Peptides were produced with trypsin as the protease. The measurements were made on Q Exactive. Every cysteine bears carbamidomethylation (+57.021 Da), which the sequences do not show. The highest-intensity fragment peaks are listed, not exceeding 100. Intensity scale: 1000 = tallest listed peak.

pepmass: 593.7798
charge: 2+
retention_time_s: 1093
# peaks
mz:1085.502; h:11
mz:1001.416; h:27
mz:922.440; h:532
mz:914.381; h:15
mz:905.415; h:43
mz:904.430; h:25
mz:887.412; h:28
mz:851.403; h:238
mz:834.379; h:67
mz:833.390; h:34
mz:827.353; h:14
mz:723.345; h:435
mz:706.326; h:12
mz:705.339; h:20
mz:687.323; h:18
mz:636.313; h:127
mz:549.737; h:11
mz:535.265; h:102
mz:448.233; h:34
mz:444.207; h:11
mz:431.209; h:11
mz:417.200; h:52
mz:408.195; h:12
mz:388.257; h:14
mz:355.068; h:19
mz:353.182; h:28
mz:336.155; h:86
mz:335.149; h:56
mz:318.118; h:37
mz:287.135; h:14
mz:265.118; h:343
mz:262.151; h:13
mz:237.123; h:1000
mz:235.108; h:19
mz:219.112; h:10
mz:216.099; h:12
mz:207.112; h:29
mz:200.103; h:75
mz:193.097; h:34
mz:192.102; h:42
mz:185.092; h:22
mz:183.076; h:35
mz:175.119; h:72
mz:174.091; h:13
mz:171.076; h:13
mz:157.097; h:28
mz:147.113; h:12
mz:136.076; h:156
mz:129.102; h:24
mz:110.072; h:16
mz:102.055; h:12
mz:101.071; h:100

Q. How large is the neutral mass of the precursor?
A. It comes to 1185.545 Da, via (m/z − 1.00728) × 2.

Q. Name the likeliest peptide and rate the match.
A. TYAQSSKCNK, 0.99

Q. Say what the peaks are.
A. immonium Q (101.071); y1-H2O+ (129.102); immonium Y (136.076); y1+ (147.113); int(AQ) (200.103); int(YA-CO) (207.112); int(QS) (216.099); int(YA) (235.108); a2+ (237.123); b2+ (265.118); int(AQS) (287.135); b3+ (336.155); y7-H2O++ (417.200); y5+ (636.313); y6-H2O+ (705.339); y6+ (723.345); y7-H2O+ (833.390); y7-NH3+ (834.379); y7+ (851.403); y8-H2O+ (904.430); y8-NH3+ (905.415); y8+ (922.440); y9+ (1085.502)

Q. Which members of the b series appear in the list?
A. b2 and b3.